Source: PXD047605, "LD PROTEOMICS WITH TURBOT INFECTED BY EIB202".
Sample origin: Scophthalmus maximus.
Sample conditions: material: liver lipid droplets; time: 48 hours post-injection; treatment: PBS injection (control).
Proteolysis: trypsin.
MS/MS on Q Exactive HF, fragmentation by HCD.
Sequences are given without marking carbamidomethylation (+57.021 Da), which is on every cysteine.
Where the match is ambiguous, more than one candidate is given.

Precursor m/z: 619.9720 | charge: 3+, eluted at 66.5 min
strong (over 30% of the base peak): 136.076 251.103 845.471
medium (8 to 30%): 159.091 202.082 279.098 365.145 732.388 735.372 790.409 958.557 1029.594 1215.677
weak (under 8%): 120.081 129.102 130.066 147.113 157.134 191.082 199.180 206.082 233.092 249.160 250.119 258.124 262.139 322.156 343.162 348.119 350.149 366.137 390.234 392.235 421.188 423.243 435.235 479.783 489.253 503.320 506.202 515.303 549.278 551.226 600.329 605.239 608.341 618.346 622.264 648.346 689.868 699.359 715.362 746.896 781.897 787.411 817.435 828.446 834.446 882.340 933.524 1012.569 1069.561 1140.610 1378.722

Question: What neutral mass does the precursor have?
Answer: 1856.894 Da, i.e. (m/z − 1.00728) × 3.

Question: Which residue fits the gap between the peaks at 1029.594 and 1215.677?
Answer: The gap is 186.083, which matches tryptophan (W), residue mass 186.079.

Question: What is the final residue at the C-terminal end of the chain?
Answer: Lysine (K)

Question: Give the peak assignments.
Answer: y1-H2O = 129.102 | Imm-Y = 136.076 | y1 = 147.113 | Imm-W = 159.091 | internal-SN = 202.082 | a2 = 251.103 | internal-WA = 258.124 | y2 = 262.139 | b2 = 279.098 | internal-YW-CO = 322.156 | internal-IND = 343.162 | b3-H2O = 348.119 | internal-YW = 350.149 | internal-YSN = 365.145 | y3 = 390.234 | internal-YWA = 421.188 | y7 2+ = 423.243 | y8 2+ = 479.783 | y4 = 503.320 | y9 2+ = 515.303 | internal-SNYW = 551.226 | y5-H2O = 600.329 | y10 2+ = 608.341 | y5 = 618.346 | y11 2+ = 689.868 | y6-NH3 = 715.362 | y6 = 732.388 | y12 2+ = 746.896 | y13-NH3 2+ = 781.897 | y13 2+ = 790.409 | y7-NH3 = 828.446 | y7 = 845.471 | b7-H2O = 882.340 | y8 = 958.557 | y9-NH3 = 1012.569 | y9 = 1029.594 | y10 = 1215.677 | y11 = 1378.722

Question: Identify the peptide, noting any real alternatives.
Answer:
  DYSNYWAIINDLKDK - near certain, 99%
Likely co-fragmented peptide: IYSYIGEVVVSVNPYR (3+), giving y3 = 435.235 | y4 = 549.278 | y5 = 648.346 | y7 = 834.446